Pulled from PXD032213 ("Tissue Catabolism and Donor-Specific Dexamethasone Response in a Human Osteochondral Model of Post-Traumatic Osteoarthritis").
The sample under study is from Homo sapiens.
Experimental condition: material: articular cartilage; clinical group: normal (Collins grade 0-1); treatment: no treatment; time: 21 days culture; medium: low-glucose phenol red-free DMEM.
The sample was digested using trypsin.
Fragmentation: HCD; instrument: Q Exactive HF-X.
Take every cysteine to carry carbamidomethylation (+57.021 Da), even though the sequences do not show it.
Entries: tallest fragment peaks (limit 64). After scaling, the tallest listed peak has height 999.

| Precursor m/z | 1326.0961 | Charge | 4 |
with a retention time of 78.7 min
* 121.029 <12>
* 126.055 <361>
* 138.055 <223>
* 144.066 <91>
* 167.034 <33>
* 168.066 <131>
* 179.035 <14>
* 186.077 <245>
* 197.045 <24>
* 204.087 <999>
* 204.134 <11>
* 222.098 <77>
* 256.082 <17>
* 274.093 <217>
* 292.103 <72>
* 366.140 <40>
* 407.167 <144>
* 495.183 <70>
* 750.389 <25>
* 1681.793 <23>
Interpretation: unidentified
Precursor neutral mass: 5300.355 Da